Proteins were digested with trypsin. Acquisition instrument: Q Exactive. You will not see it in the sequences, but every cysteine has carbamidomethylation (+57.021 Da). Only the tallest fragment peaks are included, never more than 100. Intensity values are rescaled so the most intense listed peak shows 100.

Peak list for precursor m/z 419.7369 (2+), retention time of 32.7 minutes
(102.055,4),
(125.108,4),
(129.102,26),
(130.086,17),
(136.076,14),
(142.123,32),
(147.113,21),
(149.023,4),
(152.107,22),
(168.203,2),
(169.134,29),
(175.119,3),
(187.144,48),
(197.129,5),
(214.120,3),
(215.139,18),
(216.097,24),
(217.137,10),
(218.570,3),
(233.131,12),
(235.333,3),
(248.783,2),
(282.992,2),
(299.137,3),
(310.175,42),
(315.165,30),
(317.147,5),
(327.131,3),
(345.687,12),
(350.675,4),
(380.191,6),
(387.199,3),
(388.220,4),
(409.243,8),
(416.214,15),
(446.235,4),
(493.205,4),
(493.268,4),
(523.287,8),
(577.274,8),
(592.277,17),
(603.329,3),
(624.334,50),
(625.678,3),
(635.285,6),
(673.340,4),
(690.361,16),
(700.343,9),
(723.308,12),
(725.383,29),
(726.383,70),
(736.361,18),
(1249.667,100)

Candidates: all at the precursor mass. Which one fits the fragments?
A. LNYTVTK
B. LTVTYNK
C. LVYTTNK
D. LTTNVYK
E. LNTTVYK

Choice D (LTTNVYK). How many b and y ions does each candidate match? 2 for A, 4 for B, 2 for C, 7 for D and 4 for E.

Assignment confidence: 99%
Assigned peaks: 129.102 y1-H2O, 130.086 y1-NH3, 136.076 imm(Y), 147.113 y1, 187.144 a2, 197.129 b2-H2O, 215.139 b2, 299.137 int(TTN-H2O), 310.175 y2, 315.165 int(TNV), 317.147 int(TTN), 409.243 y3, 416.214 int(TTNV), 523.287 y4, 624.334 y5, 725.383 y6